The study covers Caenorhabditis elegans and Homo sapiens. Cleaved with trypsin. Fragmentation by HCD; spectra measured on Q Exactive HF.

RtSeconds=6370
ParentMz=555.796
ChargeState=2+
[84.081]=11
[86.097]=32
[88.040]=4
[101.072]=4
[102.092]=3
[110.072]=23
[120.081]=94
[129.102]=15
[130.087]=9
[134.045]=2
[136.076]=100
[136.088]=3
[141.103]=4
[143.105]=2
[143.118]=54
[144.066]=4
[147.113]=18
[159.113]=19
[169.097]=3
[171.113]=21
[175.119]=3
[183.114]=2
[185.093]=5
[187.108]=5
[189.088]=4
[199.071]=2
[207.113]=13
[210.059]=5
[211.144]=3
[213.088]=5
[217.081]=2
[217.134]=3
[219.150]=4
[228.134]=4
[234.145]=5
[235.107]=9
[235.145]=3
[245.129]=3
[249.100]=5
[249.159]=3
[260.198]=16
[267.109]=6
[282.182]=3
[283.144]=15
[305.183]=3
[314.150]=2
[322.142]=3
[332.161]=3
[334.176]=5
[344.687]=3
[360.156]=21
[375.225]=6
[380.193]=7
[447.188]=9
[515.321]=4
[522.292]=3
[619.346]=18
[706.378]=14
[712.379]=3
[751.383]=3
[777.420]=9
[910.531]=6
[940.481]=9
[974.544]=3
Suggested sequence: AVYASPFDLK - 0.99
Mods: none
Matched intensity: 75%
Cleavages seen: 8 of 9
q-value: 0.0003
Protein match: Large ribosomal subunit protein bL9m (mrpl-9, Q95X39)
Protein's organism: Caenorhabditis elegans
Observed mass: 1109.577 Da
Order not fixed by the main ion series: A1-V2
Fragment ions: 84.08 (immonium K-NH3), 86.10 (immonium L/I), 88.04 (immonium D), 120.08 (immonium F), 129.10 (y(1)-H2O), 130.09 (y(1)-NH3), 136.08 (immonium Y), 143.12 (a(2)), 147.11 (y(1)), 171.11 (b(2)), 185.09 (internal-SP), 207.11 (internal-YA-CO), 217.13 (internal-PF-CO), 235.11 (internal-YA), 245.13 (internal-PF), 260.20 (y(2)), 314.15 (internal-SPF-H2O), 322.14 (internal-YAS), 332.16 (internal-SPF), 334.18 (b(3)), 344.69 (y(6)-H2O 2+), 360.16 (internal-PFD), 375.23 (y(3)), 447.19 (internal-SPFD), 522.29 (y(4)), 619.35 (y(5)), 706.38 (y(6)), 777.42 (y(7)), 940.48 (y(8))